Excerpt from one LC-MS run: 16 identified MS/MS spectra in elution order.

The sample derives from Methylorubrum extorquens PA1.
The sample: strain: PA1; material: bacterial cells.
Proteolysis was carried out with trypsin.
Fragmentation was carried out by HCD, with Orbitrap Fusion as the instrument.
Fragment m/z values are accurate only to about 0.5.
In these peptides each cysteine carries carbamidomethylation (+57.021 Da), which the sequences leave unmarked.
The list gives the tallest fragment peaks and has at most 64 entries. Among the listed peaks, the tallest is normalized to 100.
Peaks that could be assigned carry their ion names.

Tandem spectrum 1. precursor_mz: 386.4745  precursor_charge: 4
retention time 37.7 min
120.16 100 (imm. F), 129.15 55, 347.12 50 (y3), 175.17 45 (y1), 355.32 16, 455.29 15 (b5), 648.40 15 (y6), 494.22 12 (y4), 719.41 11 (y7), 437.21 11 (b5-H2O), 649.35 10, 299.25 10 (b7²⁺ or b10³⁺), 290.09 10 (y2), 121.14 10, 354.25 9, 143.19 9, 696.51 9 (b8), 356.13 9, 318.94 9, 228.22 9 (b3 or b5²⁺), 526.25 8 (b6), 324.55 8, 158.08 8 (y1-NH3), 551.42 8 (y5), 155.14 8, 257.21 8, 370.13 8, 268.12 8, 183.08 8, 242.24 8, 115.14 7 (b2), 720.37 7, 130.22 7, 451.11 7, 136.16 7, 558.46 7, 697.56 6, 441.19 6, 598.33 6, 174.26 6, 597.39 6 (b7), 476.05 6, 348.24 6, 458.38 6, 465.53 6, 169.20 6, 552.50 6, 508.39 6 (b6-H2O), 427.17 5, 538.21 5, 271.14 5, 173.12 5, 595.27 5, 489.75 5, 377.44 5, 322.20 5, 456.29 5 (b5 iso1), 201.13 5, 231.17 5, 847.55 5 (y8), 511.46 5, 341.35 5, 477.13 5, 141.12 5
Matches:
1) GGLKVAAVKAPGFGDR, probability 99%
Modified residues: none | Neutral mass: 1541.869 Da | Order not fixed by the main ion series: L3-V5

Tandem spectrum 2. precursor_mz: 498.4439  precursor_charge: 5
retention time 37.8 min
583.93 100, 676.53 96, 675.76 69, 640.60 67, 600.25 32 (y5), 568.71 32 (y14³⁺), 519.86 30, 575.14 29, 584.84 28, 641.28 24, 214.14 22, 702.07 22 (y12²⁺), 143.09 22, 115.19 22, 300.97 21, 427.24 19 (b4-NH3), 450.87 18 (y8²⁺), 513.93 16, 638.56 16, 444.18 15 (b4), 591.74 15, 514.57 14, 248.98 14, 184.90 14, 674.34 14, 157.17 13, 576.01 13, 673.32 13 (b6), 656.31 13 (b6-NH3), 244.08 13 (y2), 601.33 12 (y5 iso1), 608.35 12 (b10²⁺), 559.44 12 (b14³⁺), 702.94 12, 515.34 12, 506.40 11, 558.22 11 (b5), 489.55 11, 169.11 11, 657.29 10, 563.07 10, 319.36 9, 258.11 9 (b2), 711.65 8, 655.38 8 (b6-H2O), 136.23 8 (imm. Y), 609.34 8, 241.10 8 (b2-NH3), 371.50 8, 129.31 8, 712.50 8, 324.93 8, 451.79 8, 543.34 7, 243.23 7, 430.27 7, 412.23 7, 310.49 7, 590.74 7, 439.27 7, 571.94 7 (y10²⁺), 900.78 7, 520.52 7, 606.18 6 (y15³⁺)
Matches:
1) TREGNDLYHEMIESNVNKNPK, probability 99%
Modified residues: none | Neutral mass: 2487.183 Da | Order not fixed by the main ion series: T1-R2, E3-G4, Y8-H9, I12-E13, N15-V16, N17-N19, P20-K21

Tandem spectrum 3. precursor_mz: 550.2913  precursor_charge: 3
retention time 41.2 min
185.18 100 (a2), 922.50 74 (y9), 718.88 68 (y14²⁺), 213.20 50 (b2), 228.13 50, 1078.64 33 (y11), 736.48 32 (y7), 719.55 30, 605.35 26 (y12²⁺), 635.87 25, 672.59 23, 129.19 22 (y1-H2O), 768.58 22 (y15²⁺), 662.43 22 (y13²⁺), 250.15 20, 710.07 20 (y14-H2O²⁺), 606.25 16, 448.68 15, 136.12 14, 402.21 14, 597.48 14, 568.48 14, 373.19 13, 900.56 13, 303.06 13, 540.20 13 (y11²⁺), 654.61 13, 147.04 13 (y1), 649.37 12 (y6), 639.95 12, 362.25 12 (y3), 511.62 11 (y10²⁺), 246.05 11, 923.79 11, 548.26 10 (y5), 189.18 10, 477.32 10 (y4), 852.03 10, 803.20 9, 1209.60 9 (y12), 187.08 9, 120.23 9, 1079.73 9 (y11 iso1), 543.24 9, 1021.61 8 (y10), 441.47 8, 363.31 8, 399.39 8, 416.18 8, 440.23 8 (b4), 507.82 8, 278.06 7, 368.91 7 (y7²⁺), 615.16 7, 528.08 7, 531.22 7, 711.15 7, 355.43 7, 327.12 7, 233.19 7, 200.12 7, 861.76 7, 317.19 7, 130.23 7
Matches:
1) IVINMGVGESTADSKK, probability 99%
Modified residues: none | Neutral mass: 1647.852 Da | Order not fixed by the main ion series: G8-E9, S14-K15

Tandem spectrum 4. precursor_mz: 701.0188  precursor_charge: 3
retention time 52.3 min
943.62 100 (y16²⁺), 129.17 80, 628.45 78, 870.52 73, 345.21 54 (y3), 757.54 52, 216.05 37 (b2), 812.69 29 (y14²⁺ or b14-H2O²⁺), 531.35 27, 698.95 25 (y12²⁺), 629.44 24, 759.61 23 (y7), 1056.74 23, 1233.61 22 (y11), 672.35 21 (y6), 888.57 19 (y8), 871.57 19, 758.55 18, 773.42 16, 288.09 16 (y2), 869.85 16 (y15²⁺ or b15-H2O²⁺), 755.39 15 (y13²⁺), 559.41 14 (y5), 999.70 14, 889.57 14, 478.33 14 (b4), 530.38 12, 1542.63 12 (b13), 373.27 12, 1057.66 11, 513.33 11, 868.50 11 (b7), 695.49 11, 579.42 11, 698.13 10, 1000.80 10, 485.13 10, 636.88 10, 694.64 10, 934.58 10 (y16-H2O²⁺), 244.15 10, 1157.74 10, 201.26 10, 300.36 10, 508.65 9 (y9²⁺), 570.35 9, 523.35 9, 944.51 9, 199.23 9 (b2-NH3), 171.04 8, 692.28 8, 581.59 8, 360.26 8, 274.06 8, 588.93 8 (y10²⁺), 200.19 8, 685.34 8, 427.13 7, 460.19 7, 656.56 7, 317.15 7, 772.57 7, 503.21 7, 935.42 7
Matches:
1) SKFDNLYGCKESLVDGIR, probability 99%
Modified residues: only the fixed ones | Neutral mass: 2100.035 Da | Order not fixed by the main ion series: S1-K2, F3-D4, V14-D15, I17-R18

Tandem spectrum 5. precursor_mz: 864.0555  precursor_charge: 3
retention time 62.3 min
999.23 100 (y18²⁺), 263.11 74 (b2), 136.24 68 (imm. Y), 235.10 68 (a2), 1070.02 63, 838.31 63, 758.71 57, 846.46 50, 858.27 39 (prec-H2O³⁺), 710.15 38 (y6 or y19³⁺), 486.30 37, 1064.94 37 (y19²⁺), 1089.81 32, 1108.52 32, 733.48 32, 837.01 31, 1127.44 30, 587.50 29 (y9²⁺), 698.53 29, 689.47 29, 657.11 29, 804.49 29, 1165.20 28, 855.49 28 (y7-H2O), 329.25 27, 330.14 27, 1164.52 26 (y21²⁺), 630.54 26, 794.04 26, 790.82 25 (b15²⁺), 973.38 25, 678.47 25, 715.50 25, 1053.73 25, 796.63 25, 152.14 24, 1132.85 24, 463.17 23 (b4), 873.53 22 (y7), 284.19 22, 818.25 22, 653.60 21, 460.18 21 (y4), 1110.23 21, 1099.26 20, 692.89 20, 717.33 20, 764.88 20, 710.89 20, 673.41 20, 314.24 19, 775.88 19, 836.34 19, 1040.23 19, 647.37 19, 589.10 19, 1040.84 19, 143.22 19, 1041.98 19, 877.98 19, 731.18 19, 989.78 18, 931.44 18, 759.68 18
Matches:
1) YVISMGSCANGGGYYHYSYSVVR, probability 90%
Modified residues: only the fixed ones | Neutral mass: 2589.145 Da | Order not fixed by the main ion series: Y1-V2, I3-S4, G6-Y14, Y17-Y19, S20-R23

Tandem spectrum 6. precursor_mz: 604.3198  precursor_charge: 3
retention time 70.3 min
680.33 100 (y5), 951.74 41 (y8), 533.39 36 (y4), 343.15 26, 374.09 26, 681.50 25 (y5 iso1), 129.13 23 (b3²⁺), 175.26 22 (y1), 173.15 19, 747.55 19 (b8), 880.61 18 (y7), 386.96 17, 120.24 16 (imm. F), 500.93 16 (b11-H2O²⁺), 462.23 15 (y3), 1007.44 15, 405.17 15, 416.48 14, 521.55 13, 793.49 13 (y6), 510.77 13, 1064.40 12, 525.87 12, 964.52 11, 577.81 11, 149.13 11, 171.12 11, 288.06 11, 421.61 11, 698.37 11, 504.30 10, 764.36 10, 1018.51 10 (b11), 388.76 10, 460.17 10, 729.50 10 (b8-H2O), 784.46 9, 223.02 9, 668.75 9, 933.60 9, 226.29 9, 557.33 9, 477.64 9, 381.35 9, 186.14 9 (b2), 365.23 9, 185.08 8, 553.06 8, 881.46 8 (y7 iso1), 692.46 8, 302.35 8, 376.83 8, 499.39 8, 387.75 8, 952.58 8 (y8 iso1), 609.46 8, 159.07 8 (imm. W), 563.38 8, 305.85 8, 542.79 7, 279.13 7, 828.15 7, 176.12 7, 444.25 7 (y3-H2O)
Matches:
1) GKATSTNSIASIFAWTR, probability 99%
Modified residues: none | Neutral mass: 1809.938 Da | Order not fixed by the main ion series: G1-K2, T4-S8, W15-T16

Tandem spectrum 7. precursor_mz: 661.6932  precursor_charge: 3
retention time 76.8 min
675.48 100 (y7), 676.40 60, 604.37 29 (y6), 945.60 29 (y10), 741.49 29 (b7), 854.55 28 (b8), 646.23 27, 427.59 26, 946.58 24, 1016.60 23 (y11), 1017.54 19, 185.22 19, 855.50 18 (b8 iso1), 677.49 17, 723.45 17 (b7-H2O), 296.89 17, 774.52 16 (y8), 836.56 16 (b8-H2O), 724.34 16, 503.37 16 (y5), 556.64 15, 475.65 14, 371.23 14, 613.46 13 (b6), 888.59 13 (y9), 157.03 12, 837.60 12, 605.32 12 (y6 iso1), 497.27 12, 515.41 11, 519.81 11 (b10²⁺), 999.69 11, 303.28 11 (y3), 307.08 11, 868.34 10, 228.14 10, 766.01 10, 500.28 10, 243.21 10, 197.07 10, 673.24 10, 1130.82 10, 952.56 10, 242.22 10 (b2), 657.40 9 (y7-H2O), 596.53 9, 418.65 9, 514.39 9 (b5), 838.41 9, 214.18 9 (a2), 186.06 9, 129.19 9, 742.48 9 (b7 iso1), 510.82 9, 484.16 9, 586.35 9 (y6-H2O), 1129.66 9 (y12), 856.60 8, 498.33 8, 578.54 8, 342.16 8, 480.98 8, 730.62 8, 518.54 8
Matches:
1) QLSNAVQIIAGNVATAEGAR, probability 99%
Modified residues: none | Neutral mass: 1982.058 Da | Order not fixed by the main ion series: Q1-L2, S3-A5, A16-E17, G18-R20

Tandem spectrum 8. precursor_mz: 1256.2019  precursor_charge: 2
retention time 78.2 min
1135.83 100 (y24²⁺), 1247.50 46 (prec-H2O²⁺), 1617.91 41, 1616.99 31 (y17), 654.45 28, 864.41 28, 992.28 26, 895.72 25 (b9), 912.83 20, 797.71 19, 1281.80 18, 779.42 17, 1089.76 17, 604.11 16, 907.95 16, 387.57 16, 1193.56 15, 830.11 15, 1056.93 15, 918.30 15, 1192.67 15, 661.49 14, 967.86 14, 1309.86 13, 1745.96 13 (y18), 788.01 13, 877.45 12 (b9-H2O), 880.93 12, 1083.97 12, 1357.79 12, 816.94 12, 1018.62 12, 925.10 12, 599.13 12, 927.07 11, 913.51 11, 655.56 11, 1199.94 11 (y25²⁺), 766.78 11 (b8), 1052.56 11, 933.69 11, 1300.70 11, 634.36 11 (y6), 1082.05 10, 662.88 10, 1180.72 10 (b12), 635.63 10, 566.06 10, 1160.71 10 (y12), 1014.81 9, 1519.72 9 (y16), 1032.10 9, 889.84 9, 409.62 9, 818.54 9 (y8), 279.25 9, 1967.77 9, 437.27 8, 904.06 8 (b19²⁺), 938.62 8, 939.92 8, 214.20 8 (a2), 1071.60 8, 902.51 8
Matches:
1) LKPGGTLVEPTSGNTGIALAFVAAAR, probability 90%
Modified residues: none | Neutral mass: 2510.389 Da | Order not fixed by the main ion series: P3-V8, T11-S12, G13-N14, T15-A18, F21-R26

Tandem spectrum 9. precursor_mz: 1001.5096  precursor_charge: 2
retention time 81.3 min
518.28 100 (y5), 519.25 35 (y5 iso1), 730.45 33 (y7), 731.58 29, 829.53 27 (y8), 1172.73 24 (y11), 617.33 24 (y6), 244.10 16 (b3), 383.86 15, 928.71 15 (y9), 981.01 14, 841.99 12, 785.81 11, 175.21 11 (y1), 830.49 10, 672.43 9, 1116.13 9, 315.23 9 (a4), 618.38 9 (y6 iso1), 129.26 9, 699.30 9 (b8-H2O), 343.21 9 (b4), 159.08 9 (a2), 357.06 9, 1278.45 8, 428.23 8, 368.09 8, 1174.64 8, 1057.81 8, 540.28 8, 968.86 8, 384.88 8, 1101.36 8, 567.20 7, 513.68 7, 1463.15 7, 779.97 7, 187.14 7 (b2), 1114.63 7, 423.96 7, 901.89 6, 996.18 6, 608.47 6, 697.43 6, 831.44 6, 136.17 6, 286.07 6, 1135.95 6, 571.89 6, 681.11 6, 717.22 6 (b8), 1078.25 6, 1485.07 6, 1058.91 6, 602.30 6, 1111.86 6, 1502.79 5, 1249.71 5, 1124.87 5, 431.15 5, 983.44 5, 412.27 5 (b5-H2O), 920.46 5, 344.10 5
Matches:
1) DAGVSASEIDEVVLVGGQTR, probability 99%
Modified residues: none | Neutral mass: 2001.005 Da | Order not fixed by the main ion series: D1-A2, S5-E8, D10-E11, G16-T19

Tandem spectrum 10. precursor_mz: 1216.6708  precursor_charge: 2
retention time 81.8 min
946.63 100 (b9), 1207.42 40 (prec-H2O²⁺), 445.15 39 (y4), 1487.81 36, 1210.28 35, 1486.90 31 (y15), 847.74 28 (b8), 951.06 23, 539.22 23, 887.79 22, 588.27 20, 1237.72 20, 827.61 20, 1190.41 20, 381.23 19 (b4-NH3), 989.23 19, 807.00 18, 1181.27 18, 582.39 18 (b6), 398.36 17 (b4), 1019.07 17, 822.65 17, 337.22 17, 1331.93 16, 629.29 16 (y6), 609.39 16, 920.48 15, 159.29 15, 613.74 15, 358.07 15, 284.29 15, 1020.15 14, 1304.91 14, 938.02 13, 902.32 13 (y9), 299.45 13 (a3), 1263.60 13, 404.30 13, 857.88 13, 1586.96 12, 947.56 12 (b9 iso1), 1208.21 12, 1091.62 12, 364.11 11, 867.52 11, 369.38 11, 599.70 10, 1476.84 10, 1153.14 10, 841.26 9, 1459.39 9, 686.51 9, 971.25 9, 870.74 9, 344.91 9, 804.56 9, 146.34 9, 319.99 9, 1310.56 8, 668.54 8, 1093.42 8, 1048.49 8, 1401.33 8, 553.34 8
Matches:
1) VLNAIAQHVPFLLGGSADLAPSNK, probability 90%
Modified residues: none | Neutral mass: 2431.327 Da | Order not fixed by the main ion series: V1-A4, I5-A6, Q7-H8, P10-G15, S16-D18, L19-A20, P21-K24

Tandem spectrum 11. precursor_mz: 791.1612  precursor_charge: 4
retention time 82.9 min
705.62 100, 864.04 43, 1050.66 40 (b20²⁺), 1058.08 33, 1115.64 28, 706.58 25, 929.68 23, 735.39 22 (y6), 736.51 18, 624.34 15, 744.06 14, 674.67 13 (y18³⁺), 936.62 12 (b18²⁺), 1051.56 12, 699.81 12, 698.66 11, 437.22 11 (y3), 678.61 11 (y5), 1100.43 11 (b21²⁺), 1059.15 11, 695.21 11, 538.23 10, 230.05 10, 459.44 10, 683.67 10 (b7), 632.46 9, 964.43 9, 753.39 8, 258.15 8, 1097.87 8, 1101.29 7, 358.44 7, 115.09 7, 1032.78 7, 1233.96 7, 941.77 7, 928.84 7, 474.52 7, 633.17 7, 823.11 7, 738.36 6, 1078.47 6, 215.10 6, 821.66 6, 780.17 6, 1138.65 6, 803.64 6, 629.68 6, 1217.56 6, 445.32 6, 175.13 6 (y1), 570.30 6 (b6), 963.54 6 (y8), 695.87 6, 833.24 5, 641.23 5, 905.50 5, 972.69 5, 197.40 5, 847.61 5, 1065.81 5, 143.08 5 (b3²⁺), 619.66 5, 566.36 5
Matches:
1) VGKEGVITVEEAKTAETELDVVEGLQFDR, probability 90%
Modified residues: none | Neutral mass: 3160.616 Da | Order not fixed by the main ion series: V1-K3, E4-V6, T8-E11, A12-E18, L19-D20, V22-E23, L25-Q26, F27-D28

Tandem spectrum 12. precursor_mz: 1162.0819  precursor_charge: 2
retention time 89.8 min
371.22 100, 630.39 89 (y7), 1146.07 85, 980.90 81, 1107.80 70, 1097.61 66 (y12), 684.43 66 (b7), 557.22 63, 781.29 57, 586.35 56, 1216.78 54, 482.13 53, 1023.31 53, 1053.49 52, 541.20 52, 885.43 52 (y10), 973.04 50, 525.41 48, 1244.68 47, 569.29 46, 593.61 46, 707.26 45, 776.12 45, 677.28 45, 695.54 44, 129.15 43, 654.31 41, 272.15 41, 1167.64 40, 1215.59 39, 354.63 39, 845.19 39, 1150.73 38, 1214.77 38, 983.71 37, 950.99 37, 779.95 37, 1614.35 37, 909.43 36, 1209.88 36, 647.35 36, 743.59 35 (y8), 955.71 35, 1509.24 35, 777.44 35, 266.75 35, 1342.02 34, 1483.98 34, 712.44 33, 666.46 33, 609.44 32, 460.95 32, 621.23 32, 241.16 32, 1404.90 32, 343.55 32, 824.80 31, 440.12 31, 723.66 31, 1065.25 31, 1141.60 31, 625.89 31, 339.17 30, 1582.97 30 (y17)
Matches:
1) DLGVDLAGVEGAEPDAALGNGGLGR, probability 90%
Modified residues: none | Neutral mass: 2322.149 Da | Order not fixed by the main ion series: D1-A7, V9-E13, P14-D15, G19-R25

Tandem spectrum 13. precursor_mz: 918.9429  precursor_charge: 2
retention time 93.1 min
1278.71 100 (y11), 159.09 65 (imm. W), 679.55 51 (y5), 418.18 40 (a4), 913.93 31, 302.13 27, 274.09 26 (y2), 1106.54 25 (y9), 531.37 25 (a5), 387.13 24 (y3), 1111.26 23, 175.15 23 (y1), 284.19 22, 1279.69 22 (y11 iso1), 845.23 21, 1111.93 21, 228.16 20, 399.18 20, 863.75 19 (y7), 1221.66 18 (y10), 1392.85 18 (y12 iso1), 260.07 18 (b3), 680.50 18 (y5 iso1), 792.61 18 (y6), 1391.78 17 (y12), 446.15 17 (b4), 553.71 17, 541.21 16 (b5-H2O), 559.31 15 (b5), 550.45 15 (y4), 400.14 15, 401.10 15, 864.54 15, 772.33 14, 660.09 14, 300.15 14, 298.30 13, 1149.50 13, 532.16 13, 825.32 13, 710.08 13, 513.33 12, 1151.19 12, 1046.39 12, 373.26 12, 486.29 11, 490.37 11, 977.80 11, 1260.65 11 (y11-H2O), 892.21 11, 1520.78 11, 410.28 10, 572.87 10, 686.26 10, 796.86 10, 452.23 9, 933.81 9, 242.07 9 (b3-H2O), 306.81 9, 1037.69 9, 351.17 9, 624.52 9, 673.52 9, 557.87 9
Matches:
1) GSDWLGDQDAIEYLVR, probability 99%
Modified residues: none | Neutral mass: 1835.871 Da | Order not fixed by the main ion series: G1-D3, Q8-D9

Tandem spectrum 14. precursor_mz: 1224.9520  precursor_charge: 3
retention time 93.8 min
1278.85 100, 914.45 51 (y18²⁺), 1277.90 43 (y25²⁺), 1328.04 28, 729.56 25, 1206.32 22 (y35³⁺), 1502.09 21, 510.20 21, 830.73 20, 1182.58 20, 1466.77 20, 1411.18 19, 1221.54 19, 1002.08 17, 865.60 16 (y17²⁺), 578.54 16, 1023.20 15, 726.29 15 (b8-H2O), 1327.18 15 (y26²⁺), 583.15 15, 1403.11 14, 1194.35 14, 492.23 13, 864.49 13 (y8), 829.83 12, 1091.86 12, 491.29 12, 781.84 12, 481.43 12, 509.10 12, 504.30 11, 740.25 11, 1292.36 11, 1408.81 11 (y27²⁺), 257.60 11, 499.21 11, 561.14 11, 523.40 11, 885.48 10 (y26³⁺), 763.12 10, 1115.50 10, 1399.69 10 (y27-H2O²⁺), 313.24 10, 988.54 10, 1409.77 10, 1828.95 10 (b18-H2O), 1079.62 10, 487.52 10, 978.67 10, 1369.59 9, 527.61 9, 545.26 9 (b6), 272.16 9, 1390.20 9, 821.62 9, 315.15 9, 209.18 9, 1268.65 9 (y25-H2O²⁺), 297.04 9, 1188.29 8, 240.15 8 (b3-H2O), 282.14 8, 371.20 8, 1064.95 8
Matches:
1) GSITSVQAIYVPADDLTDPAPAASFAHLDATTTLSR, probability 90%
Modified residues: none | Neutral mass: 3671.834 Da | Order not fixed by the main ion series: S2-V6, Q7-I9, P12-D18, A20-L28, D29-R36

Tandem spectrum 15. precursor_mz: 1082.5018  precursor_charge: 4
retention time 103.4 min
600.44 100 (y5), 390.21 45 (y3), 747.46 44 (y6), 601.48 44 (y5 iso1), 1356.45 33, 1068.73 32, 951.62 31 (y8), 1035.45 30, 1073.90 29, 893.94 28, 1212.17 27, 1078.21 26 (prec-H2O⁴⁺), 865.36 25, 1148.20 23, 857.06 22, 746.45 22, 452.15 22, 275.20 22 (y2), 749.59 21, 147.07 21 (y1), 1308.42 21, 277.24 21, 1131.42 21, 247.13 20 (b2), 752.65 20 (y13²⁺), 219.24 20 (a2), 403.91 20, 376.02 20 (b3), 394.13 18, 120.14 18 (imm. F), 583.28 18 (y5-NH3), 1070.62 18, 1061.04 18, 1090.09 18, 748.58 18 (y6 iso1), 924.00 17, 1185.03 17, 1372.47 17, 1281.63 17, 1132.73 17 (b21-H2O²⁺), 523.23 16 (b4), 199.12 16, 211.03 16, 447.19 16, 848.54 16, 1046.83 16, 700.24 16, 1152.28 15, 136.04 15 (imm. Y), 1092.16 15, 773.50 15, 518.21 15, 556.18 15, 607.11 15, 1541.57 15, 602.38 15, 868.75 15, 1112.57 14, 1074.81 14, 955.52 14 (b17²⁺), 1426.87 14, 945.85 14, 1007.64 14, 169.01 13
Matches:
1) FVEFYGPGLDDMPVADRATISNMAPEYGATCGFFPIDQK, probability 90%
Modified residues: only the fixed ones | Neutral mass: 4325.978 Da | Order not fixed by the main ion series: F1-V2, Y5-R17, A18-E26, Y27-C31, G32-F33, P35-I36

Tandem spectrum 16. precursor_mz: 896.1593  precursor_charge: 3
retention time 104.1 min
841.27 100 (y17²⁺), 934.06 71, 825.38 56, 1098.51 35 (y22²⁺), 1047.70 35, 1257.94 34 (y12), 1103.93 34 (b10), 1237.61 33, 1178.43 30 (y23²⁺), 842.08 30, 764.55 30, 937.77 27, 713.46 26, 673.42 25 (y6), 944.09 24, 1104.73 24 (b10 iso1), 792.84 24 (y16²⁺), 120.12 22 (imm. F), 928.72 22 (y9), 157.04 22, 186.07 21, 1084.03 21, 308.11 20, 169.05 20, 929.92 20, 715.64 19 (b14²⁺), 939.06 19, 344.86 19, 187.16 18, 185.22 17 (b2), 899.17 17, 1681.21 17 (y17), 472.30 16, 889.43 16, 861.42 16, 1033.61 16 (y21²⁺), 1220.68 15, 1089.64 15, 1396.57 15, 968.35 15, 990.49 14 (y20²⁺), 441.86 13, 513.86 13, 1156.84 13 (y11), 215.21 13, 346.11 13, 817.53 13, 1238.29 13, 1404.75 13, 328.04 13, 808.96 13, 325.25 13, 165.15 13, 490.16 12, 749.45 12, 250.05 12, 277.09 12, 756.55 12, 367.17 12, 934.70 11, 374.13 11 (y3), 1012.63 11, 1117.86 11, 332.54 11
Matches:
1) AIFCESIANPGGVITDIAALSVIAKR, probability 90%
Modified residues: only the fixed ones | Neutral mass: 2685.456 Da | Order not fixed by the main ion series: A1-I2, I7-N9, G11-I14, D16-I17, A18-L20, S21-I23, A24-R26